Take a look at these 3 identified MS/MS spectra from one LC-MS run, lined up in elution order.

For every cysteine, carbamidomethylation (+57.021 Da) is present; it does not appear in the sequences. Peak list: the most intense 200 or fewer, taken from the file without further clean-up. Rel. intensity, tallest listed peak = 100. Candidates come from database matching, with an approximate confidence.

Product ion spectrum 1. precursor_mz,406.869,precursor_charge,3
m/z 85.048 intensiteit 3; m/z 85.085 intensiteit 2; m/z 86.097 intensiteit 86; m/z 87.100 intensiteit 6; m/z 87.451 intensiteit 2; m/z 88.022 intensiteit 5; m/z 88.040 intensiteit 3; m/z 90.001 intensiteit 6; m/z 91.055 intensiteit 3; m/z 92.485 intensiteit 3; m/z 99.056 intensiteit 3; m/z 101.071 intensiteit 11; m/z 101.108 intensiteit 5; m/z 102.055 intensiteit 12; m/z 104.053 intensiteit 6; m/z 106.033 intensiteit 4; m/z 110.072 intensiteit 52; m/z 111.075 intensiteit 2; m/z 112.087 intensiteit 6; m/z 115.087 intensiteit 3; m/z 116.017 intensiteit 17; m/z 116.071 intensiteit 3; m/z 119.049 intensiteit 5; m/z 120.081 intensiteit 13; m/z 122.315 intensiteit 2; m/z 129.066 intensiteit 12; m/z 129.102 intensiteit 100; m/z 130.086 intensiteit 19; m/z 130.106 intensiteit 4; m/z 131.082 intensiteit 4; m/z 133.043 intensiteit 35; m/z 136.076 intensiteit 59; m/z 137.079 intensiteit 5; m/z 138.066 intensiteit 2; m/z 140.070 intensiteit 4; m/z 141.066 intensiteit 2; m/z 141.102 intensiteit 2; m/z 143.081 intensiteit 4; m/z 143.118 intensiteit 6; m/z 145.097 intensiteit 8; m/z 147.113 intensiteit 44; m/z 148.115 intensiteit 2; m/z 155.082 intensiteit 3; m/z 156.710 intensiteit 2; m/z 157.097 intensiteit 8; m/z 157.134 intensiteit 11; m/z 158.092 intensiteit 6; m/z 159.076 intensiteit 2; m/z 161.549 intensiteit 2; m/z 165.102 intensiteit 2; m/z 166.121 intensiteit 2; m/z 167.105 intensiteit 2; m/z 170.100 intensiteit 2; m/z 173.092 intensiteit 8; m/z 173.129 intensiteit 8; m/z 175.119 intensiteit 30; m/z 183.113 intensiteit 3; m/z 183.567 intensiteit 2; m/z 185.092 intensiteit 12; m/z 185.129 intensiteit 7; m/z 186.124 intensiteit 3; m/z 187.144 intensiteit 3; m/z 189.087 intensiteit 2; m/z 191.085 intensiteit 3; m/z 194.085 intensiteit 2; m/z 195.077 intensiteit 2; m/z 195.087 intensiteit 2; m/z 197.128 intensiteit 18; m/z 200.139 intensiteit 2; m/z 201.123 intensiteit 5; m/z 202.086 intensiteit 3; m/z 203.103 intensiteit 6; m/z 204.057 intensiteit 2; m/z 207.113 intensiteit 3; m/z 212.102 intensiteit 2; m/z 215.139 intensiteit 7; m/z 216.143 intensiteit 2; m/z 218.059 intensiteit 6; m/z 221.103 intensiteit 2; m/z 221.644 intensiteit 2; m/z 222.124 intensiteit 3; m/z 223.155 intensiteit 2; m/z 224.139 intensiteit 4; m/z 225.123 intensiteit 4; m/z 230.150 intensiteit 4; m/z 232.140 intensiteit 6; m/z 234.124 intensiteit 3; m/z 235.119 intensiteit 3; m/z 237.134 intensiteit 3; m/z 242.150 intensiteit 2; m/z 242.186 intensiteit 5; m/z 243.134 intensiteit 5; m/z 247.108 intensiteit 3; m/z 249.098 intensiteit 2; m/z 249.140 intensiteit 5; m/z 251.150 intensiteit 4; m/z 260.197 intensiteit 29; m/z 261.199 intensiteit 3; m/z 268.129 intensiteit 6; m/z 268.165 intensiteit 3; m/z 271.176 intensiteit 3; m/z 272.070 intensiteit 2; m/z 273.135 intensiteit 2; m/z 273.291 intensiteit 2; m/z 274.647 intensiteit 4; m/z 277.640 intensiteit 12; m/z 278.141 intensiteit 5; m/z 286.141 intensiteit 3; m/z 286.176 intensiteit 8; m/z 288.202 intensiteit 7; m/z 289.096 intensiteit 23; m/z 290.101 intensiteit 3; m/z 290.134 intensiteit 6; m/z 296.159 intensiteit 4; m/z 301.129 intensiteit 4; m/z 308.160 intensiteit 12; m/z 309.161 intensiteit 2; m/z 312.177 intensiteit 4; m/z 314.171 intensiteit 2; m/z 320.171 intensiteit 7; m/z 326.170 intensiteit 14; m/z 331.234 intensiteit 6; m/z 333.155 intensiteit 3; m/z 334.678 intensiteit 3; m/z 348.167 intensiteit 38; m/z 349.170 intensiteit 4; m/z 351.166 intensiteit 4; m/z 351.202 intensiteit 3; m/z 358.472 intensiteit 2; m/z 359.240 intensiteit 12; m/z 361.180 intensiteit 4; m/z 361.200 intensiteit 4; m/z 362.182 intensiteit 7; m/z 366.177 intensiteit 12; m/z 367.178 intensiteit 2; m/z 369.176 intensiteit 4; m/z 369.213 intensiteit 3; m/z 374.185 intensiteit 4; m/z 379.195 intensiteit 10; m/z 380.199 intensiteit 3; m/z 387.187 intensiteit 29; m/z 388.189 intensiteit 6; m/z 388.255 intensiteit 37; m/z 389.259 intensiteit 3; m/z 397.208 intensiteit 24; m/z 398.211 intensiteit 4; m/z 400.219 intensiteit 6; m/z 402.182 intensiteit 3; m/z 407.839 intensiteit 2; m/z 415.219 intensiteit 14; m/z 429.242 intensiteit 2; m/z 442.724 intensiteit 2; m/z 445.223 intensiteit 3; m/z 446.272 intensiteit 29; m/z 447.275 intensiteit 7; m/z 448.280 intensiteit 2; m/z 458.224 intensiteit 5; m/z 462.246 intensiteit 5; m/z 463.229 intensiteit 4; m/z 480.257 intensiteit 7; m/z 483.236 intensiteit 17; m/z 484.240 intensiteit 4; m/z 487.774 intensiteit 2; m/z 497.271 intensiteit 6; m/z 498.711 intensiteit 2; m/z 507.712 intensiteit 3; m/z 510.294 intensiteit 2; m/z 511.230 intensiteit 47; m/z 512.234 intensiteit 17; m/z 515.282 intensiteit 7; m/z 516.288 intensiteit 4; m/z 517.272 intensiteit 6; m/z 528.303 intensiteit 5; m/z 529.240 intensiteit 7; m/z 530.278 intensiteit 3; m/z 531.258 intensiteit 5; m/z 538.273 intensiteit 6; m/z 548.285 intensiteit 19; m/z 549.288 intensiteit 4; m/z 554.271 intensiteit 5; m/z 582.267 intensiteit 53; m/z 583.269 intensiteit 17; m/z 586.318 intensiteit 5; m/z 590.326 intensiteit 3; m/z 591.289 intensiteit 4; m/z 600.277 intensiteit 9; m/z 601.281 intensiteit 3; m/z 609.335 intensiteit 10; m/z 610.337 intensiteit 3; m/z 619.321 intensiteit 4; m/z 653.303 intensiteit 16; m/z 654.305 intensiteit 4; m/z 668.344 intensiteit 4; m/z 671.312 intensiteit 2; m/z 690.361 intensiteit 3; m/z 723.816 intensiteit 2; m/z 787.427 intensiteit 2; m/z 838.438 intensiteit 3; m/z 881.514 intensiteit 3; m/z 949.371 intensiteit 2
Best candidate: EVHYAACGALK
Posterior probability: 99%
Precursor neutral mass: 1217.585 Da
Assignments: 86.10 is immonium L/I, 87.10 is immonium L/I iso1, 101.07 is int. GA-CO, 101.11 is immonium K, 102.06 is a1, 110.07 is immonium H, 111.08 is immonium H iso1, 115.09 is int. AA-CO, 129.07 is int. GA, 129.10 is y1-H2O, 130.09 is y1-NH3, 130.11 is y1-H2O iso1, 133.04 is immonium C(cam), 136.08 is immonium Y, 137.08 is immonium Y iso1, 143.08 is int. AA, 147.11 is y1, 148.12 is y1 iso1, 157.13 is int. AL-CO, 166.12 is y3²⁺, 185.13 is int. AL, 201.12 is a2, 218.06 is int. CG, 237.13 is int. VH, 242.15 is int. GAL, 242.19 is y2-H2O, 260.20 is y2, 261.20 is y2 iso1, 273.14 is int. HY-CO, 274.65 is y5²⁺, 289.10 is int. ACG, 290.10 is int. ACG iso1, 301.13 is int. HY, 331.23 is y3, 348.17 is b3-H2O, 349.17 is b3-H2O iso1, 366.18 is b3, 367.18 is b3 iso1, 388.26 is y4, 389.26 is y4 iso1, 402.18 is int. CGAL, 511.23 is b4-H2O, 512.23 is b4-H2O iso1, 529.24 is b4, 531.26 is y5-NH3, 548.29 is y5, 549.29 is y5 iso1, 582.27 is b5-H2O, 583.27 is b5-H2O iso1, 600.28 is b5, 601.28 is b5 iso1, 619.32 is y6, 653.30 is b6-H2O, 654.31 is b6-H2O iso1, 671.31 is b6, 690.36 is y7

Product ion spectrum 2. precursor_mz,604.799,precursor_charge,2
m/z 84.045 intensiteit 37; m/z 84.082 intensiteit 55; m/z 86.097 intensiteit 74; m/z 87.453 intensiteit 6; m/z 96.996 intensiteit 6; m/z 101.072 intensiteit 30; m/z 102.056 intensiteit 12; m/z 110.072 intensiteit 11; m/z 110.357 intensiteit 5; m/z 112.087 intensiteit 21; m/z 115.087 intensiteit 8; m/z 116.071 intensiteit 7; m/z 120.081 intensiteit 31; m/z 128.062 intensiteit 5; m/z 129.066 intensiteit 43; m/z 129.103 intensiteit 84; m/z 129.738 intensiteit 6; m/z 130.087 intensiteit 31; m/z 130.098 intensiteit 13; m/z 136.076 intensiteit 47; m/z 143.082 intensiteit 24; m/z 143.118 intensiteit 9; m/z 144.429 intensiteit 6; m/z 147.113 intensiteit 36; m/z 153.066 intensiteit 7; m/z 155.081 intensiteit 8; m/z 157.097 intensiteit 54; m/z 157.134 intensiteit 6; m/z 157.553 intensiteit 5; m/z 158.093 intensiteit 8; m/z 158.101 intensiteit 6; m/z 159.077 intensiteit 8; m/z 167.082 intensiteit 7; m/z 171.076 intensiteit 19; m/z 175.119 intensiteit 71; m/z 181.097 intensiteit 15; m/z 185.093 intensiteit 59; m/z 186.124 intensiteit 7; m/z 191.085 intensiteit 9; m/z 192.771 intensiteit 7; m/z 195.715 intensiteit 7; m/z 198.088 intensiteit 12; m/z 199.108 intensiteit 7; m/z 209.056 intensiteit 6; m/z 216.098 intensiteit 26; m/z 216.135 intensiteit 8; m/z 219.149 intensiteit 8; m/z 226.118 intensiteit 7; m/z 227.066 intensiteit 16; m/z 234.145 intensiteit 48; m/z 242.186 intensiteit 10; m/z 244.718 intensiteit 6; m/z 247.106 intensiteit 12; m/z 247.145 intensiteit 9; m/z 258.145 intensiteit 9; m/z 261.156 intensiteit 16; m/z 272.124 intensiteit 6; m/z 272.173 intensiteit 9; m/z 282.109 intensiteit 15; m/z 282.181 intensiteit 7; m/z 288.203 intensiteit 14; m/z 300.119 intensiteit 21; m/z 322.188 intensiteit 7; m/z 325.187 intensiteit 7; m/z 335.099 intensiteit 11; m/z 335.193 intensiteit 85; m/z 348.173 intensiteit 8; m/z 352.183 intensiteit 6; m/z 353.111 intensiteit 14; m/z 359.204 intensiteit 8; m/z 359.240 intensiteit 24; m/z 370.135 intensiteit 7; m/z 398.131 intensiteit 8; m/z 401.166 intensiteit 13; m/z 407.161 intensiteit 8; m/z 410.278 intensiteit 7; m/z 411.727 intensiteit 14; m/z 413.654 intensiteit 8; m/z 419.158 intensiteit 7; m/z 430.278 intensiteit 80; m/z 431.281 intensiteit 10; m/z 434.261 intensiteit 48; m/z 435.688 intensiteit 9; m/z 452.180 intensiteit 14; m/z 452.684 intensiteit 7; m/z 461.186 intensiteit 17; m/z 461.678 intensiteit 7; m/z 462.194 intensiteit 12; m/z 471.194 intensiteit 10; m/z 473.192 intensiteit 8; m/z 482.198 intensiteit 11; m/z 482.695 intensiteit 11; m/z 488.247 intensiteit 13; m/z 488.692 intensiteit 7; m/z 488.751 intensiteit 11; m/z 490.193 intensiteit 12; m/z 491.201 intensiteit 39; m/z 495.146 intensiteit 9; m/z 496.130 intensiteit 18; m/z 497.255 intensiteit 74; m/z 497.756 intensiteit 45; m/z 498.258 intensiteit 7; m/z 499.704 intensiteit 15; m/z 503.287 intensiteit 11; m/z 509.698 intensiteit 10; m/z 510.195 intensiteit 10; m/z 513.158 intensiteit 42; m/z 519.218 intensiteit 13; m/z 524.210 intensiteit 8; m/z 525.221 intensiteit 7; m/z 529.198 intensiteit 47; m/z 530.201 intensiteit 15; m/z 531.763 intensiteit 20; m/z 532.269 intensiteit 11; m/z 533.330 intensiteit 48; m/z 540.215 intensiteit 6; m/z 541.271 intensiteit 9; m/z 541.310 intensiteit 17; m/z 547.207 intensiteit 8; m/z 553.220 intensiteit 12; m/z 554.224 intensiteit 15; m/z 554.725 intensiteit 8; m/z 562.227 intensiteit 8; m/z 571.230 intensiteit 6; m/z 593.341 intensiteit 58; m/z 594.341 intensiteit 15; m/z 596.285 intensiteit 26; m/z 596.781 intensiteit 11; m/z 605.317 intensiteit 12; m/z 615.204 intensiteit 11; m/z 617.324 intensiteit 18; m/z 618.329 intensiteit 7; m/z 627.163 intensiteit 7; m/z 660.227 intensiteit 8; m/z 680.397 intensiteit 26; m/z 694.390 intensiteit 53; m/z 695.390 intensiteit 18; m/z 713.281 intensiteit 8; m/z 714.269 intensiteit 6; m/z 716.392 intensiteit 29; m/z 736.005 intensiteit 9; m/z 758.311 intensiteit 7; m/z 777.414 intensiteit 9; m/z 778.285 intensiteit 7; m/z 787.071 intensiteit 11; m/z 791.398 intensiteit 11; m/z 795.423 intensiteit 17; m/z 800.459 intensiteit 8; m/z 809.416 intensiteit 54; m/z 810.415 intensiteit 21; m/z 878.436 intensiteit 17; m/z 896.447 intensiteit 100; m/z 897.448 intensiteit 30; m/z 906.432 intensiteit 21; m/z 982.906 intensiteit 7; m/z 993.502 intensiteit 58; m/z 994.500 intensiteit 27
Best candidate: GASPSDTYAALR
Posterior probability: 99%
Precursor neutral mass: 1207.583 Da
Assignments: 86.10 is immonium L/I, 101.07 is a2, 112.09 is immonium R-NH3, 129.07 is b2, 136.08 is immonium Y, 158.09 is y1-NH3, 175.12 is y1, 198.09 is b3-H2O, 216.10 is b3, 272.12 is int. SPS, 282.11 is int. PSD-H2O, 288.20 is y2, 300.12 is int. PSD, 359.24 is y3, 401.17 is int. PSDT, 430.28 is y4, 431.28 is y4 iso1, 488.25 is y9-H2O²⁺, 488.75 is y9-H2O²⁺ iso1, 497.26 is y9²⁺, 497.76 is y9²⁺ iso1, 498.26 is y9²⁺ iso2, 531.76 is y10-H2O²⁺, 532.27 is y10-H2O²⁺ iso1, 593.34 is y5, 594.34 is y5 iso1, 596.29 is parent-NH3²⁺, 596.78 is parent-NH3²⁺ iso1, 694.39 is y6, 695.39 is y6 iso1, 791.40 is y7-H2O, 809.42 is y7, 810.42 is y7 iso1, 878.44 is y8-H2O, 896.45 is y8, 897.45 is y8 iso1, 993.50 is y9, 994.50 is y9 iso1

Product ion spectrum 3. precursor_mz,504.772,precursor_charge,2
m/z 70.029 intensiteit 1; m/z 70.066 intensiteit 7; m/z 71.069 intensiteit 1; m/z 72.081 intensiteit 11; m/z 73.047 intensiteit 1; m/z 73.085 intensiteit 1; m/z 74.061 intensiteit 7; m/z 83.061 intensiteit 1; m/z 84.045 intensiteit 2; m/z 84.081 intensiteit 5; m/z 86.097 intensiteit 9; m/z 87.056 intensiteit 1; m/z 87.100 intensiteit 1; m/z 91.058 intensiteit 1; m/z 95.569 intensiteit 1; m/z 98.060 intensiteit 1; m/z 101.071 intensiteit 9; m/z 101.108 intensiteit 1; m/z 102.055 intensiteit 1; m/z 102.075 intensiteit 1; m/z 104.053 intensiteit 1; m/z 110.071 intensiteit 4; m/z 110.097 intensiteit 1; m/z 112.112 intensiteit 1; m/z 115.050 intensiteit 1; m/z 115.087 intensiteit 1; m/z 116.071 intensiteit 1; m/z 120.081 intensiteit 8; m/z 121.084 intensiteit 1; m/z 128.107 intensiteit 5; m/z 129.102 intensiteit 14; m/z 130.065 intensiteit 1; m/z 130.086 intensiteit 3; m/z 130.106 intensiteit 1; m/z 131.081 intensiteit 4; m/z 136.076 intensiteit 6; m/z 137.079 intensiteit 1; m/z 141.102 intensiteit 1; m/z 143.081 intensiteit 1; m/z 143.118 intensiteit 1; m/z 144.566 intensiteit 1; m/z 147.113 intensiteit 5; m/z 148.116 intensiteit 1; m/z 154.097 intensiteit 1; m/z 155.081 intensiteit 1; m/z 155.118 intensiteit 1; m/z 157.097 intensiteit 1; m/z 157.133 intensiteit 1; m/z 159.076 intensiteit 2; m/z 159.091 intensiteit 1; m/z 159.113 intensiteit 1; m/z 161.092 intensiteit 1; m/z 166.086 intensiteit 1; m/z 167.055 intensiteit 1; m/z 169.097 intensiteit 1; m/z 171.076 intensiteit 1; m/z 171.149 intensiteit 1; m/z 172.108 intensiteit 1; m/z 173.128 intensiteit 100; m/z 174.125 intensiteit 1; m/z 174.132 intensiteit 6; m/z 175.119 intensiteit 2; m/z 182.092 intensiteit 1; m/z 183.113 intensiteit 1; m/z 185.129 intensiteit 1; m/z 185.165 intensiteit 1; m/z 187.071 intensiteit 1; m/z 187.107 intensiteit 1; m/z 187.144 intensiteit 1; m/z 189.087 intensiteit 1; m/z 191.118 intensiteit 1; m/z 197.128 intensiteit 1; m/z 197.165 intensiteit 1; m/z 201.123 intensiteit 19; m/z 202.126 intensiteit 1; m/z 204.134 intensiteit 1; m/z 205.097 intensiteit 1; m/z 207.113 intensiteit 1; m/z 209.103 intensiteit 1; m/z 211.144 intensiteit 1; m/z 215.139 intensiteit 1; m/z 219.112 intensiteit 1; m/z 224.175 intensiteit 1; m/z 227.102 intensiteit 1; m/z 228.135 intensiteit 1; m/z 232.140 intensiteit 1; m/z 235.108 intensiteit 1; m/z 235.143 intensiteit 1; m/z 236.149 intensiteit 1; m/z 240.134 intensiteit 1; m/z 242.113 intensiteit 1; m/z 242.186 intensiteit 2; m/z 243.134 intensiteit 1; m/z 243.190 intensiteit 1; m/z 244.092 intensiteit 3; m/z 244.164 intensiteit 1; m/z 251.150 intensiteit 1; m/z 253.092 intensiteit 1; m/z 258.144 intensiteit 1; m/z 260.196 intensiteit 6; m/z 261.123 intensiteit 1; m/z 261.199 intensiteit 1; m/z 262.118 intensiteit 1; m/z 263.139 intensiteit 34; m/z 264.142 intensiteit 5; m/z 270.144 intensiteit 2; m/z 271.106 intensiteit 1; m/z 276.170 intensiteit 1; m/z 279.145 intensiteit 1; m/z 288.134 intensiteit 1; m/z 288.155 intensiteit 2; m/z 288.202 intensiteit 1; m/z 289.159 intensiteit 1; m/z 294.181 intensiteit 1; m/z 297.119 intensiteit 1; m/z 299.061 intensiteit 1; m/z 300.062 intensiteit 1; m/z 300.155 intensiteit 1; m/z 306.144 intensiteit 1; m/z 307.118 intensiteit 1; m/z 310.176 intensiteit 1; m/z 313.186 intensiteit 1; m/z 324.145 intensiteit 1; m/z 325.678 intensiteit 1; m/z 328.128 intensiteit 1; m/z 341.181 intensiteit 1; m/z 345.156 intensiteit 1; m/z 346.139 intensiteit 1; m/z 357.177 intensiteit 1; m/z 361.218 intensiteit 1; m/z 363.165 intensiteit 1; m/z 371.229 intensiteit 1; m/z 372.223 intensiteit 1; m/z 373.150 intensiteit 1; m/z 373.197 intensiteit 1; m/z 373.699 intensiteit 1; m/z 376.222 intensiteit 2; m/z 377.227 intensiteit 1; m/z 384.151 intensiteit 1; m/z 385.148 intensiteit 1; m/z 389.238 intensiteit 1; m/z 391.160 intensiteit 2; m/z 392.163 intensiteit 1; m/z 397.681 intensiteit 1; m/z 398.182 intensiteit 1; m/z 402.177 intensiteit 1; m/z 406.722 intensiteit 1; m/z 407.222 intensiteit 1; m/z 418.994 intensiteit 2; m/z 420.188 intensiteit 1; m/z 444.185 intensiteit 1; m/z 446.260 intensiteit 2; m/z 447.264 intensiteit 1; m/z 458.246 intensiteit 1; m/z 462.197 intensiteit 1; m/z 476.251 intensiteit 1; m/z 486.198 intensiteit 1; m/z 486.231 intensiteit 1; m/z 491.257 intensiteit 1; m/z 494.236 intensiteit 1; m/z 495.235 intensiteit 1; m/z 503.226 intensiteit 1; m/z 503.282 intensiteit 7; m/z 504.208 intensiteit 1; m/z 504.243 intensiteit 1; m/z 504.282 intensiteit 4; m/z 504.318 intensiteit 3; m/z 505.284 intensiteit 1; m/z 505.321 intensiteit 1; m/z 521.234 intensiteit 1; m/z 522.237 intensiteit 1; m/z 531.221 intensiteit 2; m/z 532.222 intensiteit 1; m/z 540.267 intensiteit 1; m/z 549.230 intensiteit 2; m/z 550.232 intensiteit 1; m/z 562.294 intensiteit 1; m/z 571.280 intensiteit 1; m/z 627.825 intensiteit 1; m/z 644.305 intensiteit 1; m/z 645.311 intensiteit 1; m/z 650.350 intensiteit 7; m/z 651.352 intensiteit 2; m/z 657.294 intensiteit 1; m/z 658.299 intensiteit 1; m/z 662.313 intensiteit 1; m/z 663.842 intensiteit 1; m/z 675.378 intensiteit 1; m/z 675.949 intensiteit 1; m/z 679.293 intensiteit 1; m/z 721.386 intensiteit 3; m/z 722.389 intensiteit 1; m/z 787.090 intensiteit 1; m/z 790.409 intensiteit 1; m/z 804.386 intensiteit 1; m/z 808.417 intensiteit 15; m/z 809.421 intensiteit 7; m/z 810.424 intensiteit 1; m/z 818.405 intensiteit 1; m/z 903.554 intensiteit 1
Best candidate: TVSAFGGELK
Posterior probability: 99%
Precursor neutral mass: 1007.529 Da
Assignments: 72.08 is immonium V, 73.09 is immonium V iso1, 74.06 is a1, 84.05 is immonium E-H2O, 84.08 is immonium K-NH3, 86.10 is immonium L/I, 87.06 is int. GG-CO, 87.10 is immonium L/I iso1, 101.11 is immonium K, 102.06 is immonium E, 115.05 is int. GG, 120.08 is immonium F, 121.08 is immonium F iso1, 129.10 is y1-H2O, 130.09 is y1-NH3, 130.11 is y1-H2O iso1, 131.08 is int. SA-CO, 147.11 is y1, 148.12 is y1 iso1, 159.08 is int. SA, 159.11 is int. VS-CO, 169.10 is int. VS-H2O, 173.13 is a2, 174.13 is a2 iso1, 183.11 is b2-H2O, 187.07 is int. GE, 187.11 is int. VS, 191.12 is int. AF-CO, 201.12 is b2, 202.13 is b2 iso1, 205.10 is int. FG, 215.14 is int. EL-CO, 219.11 is int. AF, 240.13 is int. VSA-H2O, 242.19 is y2-H2O, 243.13 is int. EL, 243.19 is y2-H2O iso1, 244.09 is int. GGE, 258.14 is int. VSA, 260.20 is y2, 261.20 is y2 iso1, 262.12 is int. FGG, 270.14 is b3-H2O, 288.13 is int. SAF-H2O, 288.16 is b3, 289.16 is b3 iso1, 300.16 is int. GEL, 306.14 is int. SAF, 325.68 is y6²⁺, 341.18 is b4-H2O, 357.18 is int. GGEL, 363.17 is int. SAFG, 371.23 is y3-H2O, 389.24 is y3, 391.16 is int. FGGE, 392.16 is int. FGGE iso1, 446.26 is y4, 447.26 is y4 iso1, 650.35 is y6, 651.35 is y6 iso1, 721.39 is y7, 722.39 is y7 iso1, 790.41 is y8-H2O, 808.42 is y8, 809.42 is y8 iso1, 810.42 is y8 iso2

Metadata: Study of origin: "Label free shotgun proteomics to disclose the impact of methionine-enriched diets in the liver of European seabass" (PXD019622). Biological source: Dicentrarchus labrax. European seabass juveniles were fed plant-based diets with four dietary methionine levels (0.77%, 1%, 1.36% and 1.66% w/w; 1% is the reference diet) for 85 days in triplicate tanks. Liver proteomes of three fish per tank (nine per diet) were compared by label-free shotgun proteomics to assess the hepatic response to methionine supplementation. The proteins were cleaved with trypsin. The mass spectrometer used for acquisition was Q Exactive.